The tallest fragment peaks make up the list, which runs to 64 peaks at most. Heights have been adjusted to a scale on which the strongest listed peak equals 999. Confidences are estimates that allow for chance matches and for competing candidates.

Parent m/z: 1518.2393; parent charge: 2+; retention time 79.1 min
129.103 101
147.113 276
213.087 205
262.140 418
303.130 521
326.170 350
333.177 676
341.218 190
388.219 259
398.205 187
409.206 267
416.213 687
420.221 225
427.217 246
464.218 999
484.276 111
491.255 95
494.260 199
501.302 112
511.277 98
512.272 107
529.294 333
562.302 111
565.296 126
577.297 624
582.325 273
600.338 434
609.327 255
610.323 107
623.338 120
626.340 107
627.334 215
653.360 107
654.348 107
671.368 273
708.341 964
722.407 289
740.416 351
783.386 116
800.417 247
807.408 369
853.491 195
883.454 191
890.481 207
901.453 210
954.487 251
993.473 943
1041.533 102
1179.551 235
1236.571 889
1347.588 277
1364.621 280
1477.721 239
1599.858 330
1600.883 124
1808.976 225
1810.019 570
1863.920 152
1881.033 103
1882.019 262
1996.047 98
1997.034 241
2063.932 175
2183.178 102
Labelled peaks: {"464.218": "y4", "708.341": "y6", "993.473": "y9", "1236.571": "y11", "416.213": "b4", "333.177": "y3", "577.297": "y5", "303.130": "b3", "600.338": "b6", "262.140": "y2", "807.408": "y7", "529.294": "b5", "1364.621": "y12", "1347.588": "y12-NH3", "147.113": "y1", "582.325": "b6-H2O", "671.368": "b7", "388.219": "a4", "954.487": "b10-H2O", "800.417": "b8", "1477.721": "y13", "1179.551": "y10", "901.453": "b9", "883.454": "b9-H2O", "341.218": "int(NLL)", "398.205": "b4-H2O", "783.386": "b8-NH3", "501.302": "a5", "654.348": "b7-NH3", "653.360": "b7-H2O", "512.272": "b5-NH3", "1041.533": "b11-H2O", "129.103": "y1-H2O"}
Ranking:
#1 STNLLAAETASLEEQLQGWGEVMLMADK, secure, 99%
Monoisotopic mass: 3034.4627 Da | Precursor error: +0.4 ppm | Explained intensity: 66% | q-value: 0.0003 | Protein match: ADP-ribosylation factor-like protein 6-interacting protein 1 (ARL6IP1, Q15041) | Protein's organism: Homo sapiens | Observed mass: 3034.464 Da | Residues the ladder does not order: S1-N3, A10-Q15, G20-E21

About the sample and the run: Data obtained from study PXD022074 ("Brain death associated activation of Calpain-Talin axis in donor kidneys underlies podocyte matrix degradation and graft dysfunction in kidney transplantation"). Species: Homo sapiens. Sample conditions: run type: fraction series; material: kidney cortex biopsy, pooled; fraction: gel slice 20. Protein cleavage by trypsin. The experiment used Q Exactive HF as its mass spectrometer.